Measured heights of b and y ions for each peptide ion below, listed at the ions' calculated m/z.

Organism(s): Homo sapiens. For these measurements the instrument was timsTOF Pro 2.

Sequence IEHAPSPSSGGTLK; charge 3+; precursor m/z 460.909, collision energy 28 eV
260.197 (0.18) [y2+],
361.245 (0.20) [y3+],
373.706 (0.31) [y8++],
380.193 (0.50) [b3+],
418.266 (0.28) [y4+],
451.230 (1.00) [b4+],
475.287 (0.12) [y5+],
562.320 (0.66) [y6+],
635.315 (0.24) [b6+],
649.352 (0.75) [y7+],
746.404 (0.32) [y8+],
819.400 (0.16) [b8+],
833.436 (0.13) [y9+],
1001.526 (0.14) [y11+]

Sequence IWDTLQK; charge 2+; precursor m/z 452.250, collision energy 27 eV
275.171 (0.17) [y2+],
388.255 (0.88) [y3+],
415.198 (0.81) [b3+],
489.303 (0.47) [y4+],
516.245 (0.37) [b4+],
604.330 (1.00) [y5+],
790.409 (0.83) [y6+]

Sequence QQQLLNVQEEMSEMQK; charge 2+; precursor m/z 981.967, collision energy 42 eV
406.212 (0.73) [y3+],
498.267 (1.00) [b4+],
622.286 (0.52) [y5+],
882.370 (0.23) [y7+],
1139.471 (0.25) [y9+]

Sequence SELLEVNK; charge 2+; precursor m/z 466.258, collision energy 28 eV
261.156 (1.00) [y2+],
330.166 (0.32) [b3+],
360.224 (0.97) [y3+],
489.267 (0.20) [y4+],
602.351 (0.58) [y5+],
715.435 (0.35) [y6+]

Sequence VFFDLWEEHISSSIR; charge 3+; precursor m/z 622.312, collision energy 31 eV
247.144 (0.41) [b2+],
288.203 (0.10) [y2+],
394.213 (0.36) [b3+],
462.267 (0.21) [y4+],
529.267 (0.29) [y9++],
549.299 (0.20) [y5+],
622.307 (0.94) [y10++],
662.383 (0.46) [y6+],
678.849 (0.33) [y11++],
736.362 (0.33) [y12++],
799.442 (0.41) [y7+],
809.897 (1.00) [y13++],
883.431 (0.30) [y14++],
928.485 (0.27) [y8+],
1057.527 (0.20) [y9+]

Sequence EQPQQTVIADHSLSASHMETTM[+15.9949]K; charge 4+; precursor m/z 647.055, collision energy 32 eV
258.108 (0.18) [b2+],
395.196 (0.55) [y3+],
483.220 (0.37) [b4+],
496.244 (0.48) [y4+],
569.747 (1.00) [y10++],
625.286 (0.75) [y5+],
626.289 (0.60) [y11++],
669.805 (0.15) [y12++],
738.334 (0.48) [y13++],
756.327 (0.49) [y6+],
795.848 (0.66) [y14++],
803.397 (0.63) [b15++],
846.913 (0.38) [b16++],
887.909 (0.88) [y16++],
915.442 (0.15) [b17++],
937.443 (0.92) [y17++],
987.967 (0.15) [y18++],
1051.996 (0.37) [y19++]

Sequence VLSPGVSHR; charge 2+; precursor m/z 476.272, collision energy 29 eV
300.192 (1.00) [b3+],
312.178 (0.28) [y2+],
399.210 (0.28) [y3+],
498.278 (0.51) [y4+],
555.300 (0.65) [y5+],
652.353 (0.77) [y6+],
739.385 (0.28) [y7+],
852.469 (0.30) [y8+]

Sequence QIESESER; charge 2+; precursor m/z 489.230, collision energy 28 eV
391.194 (0.15) [y3+],
520.236 (0.28) [y4+],
607.268 (1.00) [y5+],
736.311 (0.99) [y6+],
849.395 (0.15) [y7+]

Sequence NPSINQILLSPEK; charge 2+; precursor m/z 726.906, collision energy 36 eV
299.135 (0.19) [b3+],
373.208 (1.00) [y3+],
412.219 (0.16) [b4+],
460.240 (0.41) [y4+],
526.262 (0.48) [b5+],
573.324 (0.18) [y5+],
654.321 (0.19) [b6+],
686.408 (0.09) [y6+],
767.405 (0.08) [b7+],
799.492 (0.38) [y7+],
927.551 (0.22) [y8+],
993.573 (0.27) [b9+],
1041.594 (0.09) [y9+],
1241.710 (0.08) [y11+]

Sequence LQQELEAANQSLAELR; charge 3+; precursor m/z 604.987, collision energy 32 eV
242.150 (0.10) [b2+],
288.203 (0.42) [y2+],
370.208 (0.11) [b3+],
408.732 (0.19) [y7++],
417.246 (0.10) [y3+],
488.283 (1.00) [y4+],
499.251 (0.18) [b4+],
601.367 (0.16) [y5+],
612.335 (0.11) [b5+],
688.399 (0.45) [y6+],
741.378 (0.21) [b6+],
812.415 (0.05) [b7+],
816.457 (0.09) [y7+],
883.452 (0.29) [b8+],
930.500 (0.18) [y8+],
1001.537 (0.08) [y9+]

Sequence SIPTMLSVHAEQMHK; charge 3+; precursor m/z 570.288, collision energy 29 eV
284.172 (0.21) [y2+],
415.212 (0.25) [y3+],
440.708 (0.43) [y7++],
530.264 (0.24) [b5+],
533.759 (0.58) [y9++],
543.271 (0.28) [y4+],
590.301 (0.45) [y10++],
647.827 (0.38) [b12++],
655.821 (0.86) [y11++],
672.313 (0.50) [y5+],
706.345 (1.00) [y12++],
743.350 (0.09) [y6+],
754.871 (0.91) [y13++],
880.409 (0.33) [y7+],
979.478 (0.39) [y8+],
1179.594 (0.21) [y10+]

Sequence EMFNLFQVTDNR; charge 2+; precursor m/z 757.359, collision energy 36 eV
261.090 (0.21) [b2+],
289.162 (0.23) [y2+],
404.189 (0.31) [y3+],
408.159 (0.16) [b3+],
505.237 (0.42) [y4+],
522.202 (0.11) [b4+],
604.305 (0.61) [y5+],
635.286 (0.41) [b5+],
732.363 (0.84) [y6+],
782.354 (0.10) [b6+],
879.432 (1.00) [y7+],
910.413 (0.09) [b7+],
992.516 (0.19) [y8+],
1009.481 (0.11) [b8+],
1106.559 (0.21) [y9+],
1225.556 (0.12) [b10+],
1253.627 (0.04) [y10+]

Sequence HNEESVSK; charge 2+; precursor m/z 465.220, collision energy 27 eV
234.145 (0.56) [y2+],
252.109 (0.56) [b2+],
381.152 (0.46) [b3+],
420.245 (0.26) [y4+],
510.194 (0.38) [b4+],
549.288 (0.13) [y5+],
597.226 (1.00) [b5+],
678.330 (0.29) [y6+],
696.295 (0.70) [b6+],
783.327 (0.12) [b7+],
792.373 (0.84) [y7+]

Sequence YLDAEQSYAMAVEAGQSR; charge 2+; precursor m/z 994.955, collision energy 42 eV
390.210 (0.43) [y3+],
392.182 (1.00) [b3+],
447.231 (0.40) [y4+],
518.268 (0.44) [y5+],
592.261 (0.36) [b5+],
647.311 (1.00) [y6+],
720.320 (0.35) [b6+],
746.379 (0.84) [y7+],
807.352 (0.44) [b7+],
817.416 (0.17) [y8+],
970.415 (0.35) [b8+],
1019.494 (0.32) [y10+],
1182.557 (0.19) [y11+],
1243.530 (0.40) [b11+],
1342.598 (0.57) [b12+],
1397.648 (0.16) [y13+]